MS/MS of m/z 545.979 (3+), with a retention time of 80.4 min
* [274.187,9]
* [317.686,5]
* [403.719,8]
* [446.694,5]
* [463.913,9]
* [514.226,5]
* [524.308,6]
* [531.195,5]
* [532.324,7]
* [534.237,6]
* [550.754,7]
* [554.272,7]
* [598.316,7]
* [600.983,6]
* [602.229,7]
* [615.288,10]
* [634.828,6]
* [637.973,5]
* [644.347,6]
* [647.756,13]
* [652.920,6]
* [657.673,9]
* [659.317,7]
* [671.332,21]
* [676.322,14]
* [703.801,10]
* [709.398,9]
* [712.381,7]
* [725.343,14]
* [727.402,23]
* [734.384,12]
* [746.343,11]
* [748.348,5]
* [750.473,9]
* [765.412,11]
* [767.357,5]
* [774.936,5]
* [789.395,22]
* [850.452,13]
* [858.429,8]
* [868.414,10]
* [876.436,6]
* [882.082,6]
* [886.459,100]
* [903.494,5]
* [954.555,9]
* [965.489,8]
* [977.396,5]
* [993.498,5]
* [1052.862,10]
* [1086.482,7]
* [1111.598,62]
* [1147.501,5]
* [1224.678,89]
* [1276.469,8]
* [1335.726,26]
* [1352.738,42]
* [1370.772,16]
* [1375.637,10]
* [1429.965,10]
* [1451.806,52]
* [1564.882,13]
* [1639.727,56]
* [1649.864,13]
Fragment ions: 274.187: y2 +VR; 676.322: y6; 789.395: y7 +L; 886.459: y8 +P; 1111.598: y10 +PK; 1224.678: y11 +L; 1352.738: y12 +Q; 1451.806: y13 +V; 1564.882: y14 +L; 750.473: b7; 1335.726: y12-NH3
Putative peptide: ALVQLPKPLSEADVR
Est. probability: 99%
PTMs: none | Monoisotopic mass: 1634.9356 Da | Intensity explained: 47% | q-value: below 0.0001 | Protein's organism: Homo sapiens | Precursor neutral mass: 1634.915 Da

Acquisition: Taxon: Homo sapiens. Proteolysis was carried out with trypsin. Which instrument? timsTOF Pro 2.